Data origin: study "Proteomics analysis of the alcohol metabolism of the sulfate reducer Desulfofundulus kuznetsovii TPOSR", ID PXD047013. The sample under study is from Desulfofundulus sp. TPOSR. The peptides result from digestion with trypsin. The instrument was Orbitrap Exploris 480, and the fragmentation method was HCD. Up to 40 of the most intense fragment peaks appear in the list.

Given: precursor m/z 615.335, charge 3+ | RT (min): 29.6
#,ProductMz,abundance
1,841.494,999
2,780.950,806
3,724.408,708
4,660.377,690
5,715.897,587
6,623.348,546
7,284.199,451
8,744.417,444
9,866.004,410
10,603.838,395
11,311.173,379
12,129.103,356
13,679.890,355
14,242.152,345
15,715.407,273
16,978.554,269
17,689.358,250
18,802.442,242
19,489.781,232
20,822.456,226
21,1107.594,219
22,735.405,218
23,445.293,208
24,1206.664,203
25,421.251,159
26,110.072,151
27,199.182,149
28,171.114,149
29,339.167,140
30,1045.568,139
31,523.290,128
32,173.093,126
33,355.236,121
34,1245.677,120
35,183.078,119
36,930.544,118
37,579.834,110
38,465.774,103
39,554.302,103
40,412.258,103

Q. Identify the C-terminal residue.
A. R (arginine).

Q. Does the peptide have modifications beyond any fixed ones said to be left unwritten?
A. No, none.

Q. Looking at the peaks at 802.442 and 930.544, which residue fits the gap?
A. Observed difference: 128.102. Matching residue: lysine (K). Residue mass: 128.095.

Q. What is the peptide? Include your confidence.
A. {"EAGVEISLDKINEISAR": 0.99}

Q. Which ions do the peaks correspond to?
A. 689.358 (y6+); 802.442 (y7+); 930.544 (y8+); 465.774 (y8++); 1045.568 (y9+); 523.290 (y9++); 579.834 (y10++); 1245.677 (y11+); 623.348 (y11++); 679.890 (y12++); 744.417 (y13++); 822.456 (y15++); 735.405 (y13-H2O++); 183.078 (b2-H2O+); 339.167 (b4-H2O+); 173.093 (a2+)
Likely also present: LGIIQIVEHPALDAARK, 3+, precursor 615.37. Ions: 171.114 (b2+); 284.199 (b3+); 445.293 (y4+); 841.494 (y8+); 978.554 (y9+); 1107.594 (y10+); 1206.664 (y11+)